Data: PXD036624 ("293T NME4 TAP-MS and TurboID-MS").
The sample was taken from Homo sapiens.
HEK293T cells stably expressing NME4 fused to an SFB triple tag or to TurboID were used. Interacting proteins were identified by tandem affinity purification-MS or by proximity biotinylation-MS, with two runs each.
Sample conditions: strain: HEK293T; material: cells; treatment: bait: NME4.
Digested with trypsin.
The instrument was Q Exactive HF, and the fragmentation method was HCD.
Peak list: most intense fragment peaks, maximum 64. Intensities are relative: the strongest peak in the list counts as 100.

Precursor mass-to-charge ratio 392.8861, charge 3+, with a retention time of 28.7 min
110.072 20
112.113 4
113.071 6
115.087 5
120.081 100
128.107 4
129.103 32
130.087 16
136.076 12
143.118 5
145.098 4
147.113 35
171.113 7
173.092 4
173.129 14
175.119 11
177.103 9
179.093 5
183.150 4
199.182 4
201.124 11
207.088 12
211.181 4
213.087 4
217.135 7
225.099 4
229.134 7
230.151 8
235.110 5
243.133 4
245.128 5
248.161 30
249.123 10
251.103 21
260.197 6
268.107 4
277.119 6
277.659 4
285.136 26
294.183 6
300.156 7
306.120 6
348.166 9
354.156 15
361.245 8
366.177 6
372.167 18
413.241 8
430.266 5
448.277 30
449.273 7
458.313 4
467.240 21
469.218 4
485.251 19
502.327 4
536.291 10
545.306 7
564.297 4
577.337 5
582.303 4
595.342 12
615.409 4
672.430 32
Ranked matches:
1. FHSLPFSLTK | 99%
Intensity explained: 63%
Bond coverage: 8 of 9
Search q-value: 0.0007
Source protein: Ubiquitin carboxyl-terminal hydrolase CYLD (CYLD, Q9NQC7)
Position in protein: 416-425
Order not fixed by the main ion series: F1-H2
Ions assigned: 147.113: y1 +K, 248.161: y2 +T, 361.245: y3 +L, 448.277: y4 +S, 595.342: y5 +F, 285.136: b2 +FH, 372.167: b3 +S, 485.251: b4 +L, 582.303: b5 +P, 129.103: y1-H2O, 130.087: y1-NH3, 230.151: y2-H2O, 430.266: y4-H2O, 577.337: y5-H2O, 354.156: b3-H2O, 467.240: b4-H2O, 564.297: b5-H2O, 173.129: SL-CO internal, 201.124: SL internal, 207.088: HS-H2O internal, 217.135: PF-CO internal, 225.099: HS internal, 235.110: FS internal, 245.128: PF internal, 110.072: immonium H, 120.081: immonium F